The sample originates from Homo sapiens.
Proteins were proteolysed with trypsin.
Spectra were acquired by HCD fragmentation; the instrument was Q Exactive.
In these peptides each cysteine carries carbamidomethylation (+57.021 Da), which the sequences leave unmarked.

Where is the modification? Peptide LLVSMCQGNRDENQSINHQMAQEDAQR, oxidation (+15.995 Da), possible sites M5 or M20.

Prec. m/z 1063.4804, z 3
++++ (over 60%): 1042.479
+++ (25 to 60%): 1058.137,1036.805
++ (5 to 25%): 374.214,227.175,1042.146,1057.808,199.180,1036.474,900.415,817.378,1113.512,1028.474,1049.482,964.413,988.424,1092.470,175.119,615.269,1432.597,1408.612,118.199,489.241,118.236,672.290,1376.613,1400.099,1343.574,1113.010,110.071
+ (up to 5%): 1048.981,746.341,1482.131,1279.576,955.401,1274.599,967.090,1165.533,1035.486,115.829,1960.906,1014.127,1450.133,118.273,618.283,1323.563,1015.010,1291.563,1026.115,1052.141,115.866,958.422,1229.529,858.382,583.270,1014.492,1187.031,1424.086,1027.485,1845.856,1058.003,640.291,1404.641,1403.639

Supporting ion data: y10++ at 615.269, y8 at 964.413 and y9 at 1092.470. Fit: M20, not M5. M20 carries the modification: LLVSMCQGNRDENQSINHQM(ox)AQEDAQR.

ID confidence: 99%
Fragment annotation: 175.119 is y1 | 374.214 is y3 | 489.241 is y4 | 618.283 is y5 | 746.341 is y6 | 817.378 is y7 | 964.413 is y8 | 1092.470 is y9 | 1229.529 is y10 | 615.269 is y10++ | 1343.574 is y11 | 672.290 is y11++ | 227.175 is b2 | 1274.599 is b11 | 1403.639 is b12 | 1845.856 is b16 | 1048.981 is b18++ | 1113.010 is b19++ | 900.415 is y8-CH4SO | 1028.474 is y9-CH4SO | 1165.533 is y10-CH4SO | 583.270 is y10-CH4SO++ | 1279.576 is y11-CH4SO | 640.291 is y11-CH4SO++ | 858.382 is b15-NH3++ | 199.180 is a2 | 1042.146 is parent-CH4SO+++ | 1057.808 is parent-NH3+++ | 110.071 is H immonium | 1049.482 is b18++ 13C | 1058.137 is parent-NH3+++ 13C | 1113.512 is b19++ 13C | 1404.641 is b12 13C